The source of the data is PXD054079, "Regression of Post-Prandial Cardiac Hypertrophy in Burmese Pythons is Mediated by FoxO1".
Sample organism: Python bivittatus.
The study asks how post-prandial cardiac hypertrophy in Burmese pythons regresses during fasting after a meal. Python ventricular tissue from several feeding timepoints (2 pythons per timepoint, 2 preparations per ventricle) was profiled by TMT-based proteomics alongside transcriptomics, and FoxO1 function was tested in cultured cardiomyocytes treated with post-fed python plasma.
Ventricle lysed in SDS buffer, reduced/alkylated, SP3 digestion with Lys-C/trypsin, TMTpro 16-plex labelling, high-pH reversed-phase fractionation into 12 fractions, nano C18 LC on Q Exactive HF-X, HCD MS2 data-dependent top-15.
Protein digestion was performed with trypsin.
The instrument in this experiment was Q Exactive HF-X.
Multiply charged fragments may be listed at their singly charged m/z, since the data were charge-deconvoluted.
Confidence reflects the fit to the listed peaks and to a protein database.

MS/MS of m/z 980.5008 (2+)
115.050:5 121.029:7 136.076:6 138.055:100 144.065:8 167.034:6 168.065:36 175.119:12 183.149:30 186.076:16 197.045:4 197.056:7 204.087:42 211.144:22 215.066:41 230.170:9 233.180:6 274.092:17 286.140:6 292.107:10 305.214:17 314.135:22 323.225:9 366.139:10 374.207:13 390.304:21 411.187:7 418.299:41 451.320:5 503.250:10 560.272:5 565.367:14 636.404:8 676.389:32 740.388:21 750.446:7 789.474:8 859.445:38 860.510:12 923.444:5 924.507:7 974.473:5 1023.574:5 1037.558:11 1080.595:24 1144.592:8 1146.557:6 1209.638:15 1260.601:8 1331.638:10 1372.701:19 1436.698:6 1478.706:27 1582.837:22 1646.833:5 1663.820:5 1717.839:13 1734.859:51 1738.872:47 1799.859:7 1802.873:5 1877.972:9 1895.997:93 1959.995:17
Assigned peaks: 175.119 -> y(1) +R | 923.444 -> y(8) | 418.299 -> b(1) +[+304.2071]-I | 565.367 -> b(2) +F | 636.404 -> b(3) +A | 750.446 -> b(4) +N | 1037.558 -> b(7) +TAD | 859.445 -> y(8)-CH4SO | 974.473 -> y(9)-CH4SO | 1146.557 -> y(11)-CH4SO | 1260.601 -> y(12)-CH4SO | 1331.638 -> y(13)-CH4SO | 1478.706 -> y(14)-CH4SO | 390.304 -> a(1) | 1959.995 -> parent | 305.214 -> cleaved tag
Assignment: [+304.2071]-IFANTADSAC[+57.0215]LLGM[+15.9949]R
ID confidence: 0.90
PTMs: a TMTpro tag on the N-terminus, carbamidomethylation on C10 and oxidation on M14 | Mass error: -0.4 ppm | Intensity explained: 22% | Protein match: ATP-dependent 6-phosphofructokinase (PFKM, A0A9F2QW88) | Stretches of unproven order: T5-D7, S8-M14